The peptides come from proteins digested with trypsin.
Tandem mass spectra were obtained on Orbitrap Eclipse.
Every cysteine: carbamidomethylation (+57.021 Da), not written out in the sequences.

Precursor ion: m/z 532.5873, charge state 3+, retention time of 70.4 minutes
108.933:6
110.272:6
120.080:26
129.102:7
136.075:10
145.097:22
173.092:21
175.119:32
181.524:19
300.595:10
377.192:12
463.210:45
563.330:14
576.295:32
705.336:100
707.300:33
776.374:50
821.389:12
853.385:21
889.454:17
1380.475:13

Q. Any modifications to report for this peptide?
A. Nope.

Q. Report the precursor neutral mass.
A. M = (m/z − 1.00728) × 3 = 1594.740 Da.

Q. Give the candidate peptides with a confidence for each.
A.
1. TAGFSGADLAELCQR (99%)

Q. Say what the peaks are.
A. y1+ +R (175.119) | y3+ +CQ (463.210) | y4+ +L (576.295) | y5+ +E (705.336) | y6+ +A (776.374) | y7+ +L (889.454) | b2+ +TA (173.092) | b8+ (707.300) | a2+ (145.097) | F immonium (120.080)

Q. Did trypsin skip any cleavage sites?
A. Zero.

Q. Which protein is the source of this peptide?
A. Cell division protein CDC48CY (CDC48CY, A0A125YX45), residues 685 to 699.